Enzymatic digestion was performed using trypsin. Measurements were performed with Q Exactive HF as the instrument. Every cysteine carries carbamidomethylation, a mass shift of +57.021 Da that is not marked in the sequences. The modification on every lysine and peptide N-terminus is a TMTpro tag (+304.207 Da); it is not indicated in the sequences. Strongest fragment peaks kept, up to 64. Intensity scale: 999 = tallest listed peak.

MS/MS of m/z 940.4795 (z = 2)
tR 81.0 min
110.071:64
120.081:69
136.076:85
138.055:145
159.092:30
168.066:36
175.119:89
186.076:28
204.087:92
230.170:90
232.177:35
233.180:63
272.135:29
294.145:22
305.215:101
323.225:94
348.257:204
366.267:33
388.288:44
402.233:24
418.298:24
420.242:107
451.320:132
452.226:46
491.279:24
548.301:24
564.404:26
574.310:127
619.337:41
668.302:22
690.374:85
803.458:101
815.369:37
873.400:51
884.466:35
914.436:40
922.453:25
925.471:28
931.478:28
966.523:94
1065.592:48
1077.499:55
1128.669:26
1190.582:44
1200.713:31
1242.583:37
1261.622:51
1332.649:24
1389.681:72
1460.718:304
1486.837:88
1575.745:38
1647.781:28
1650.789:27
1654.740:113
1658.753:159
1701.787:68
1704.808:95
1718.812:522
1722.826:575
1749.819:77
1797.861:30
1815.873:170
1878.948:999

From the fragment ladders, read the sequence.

In neutral form, the 2+ precursor at m/z 940.4795 has a mass of 1878.944 Da.

y series (read from the C-terminus; start 19.018, water plus a proton):
y1 175.119: +156.101 = R
y3 452.226: +277.107 = tentatively N + Y, order unknown
y5 668.302: +216.076 = tentatively D + T, or E + S, order unknown
y6 815.369: +147.067 = F
y7 914.436: +99.067 = V
y8 1077.499: +163.063 = Y
y9 1190.582: +113.083 = L/I
y10 1261.622: +71.040 = A
y11 1332.649: +71.027 = A
y12 1389.681: +57.032 = G
y13 1460.718: +71.037 = A
Spacing between the final y ion and MH+: 419.23 = D with the terminal +304.21

b ladder (N-terminus first), start = proton (1.007):
b1 420.242: +419.235 = D with the terminal +304.21
b2 491.279: +71.037 = A
b3 548.301: +57.022 = G
b4 619.337: +71.036 = A
b5 690.374: +71.037 = A
b6 803.458: +113.084 = L/I
b7 966.523: +163.065 = Y
b8 1065.592: +99.069 = V

These steps get as far as DAGAALYVF{216.076}{277.107}R, leaving the gaps open. I and L are not distinguished.

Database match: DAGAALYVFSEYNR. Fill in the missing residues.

SE weighs 216.075, for the gap of 216.076.
YN weighs 277.106, for the gap of 277.107.
The whole peptide comes to 1878.944 Da, against 1878.944 measured.

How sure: confident, 99%
What each peak is:
120.081 imm(F)
136.076 imm(Y)
175.119 y1
272.135 y2-NH3
305.215 tag ion
420.242 b1
452.226 y3
491.279 b2
548.301 b3
619.337 b4
668.302 y5
690.374 b5
803.458 b6
815.369 y6
914.436 y7
931.478 parent-H2O^2
966.523 b7
1065.592 b8
1077.499 y8
1190.582 y9
1261.622 y10
1332.649 y11
1389.681 y12
1460.718 y13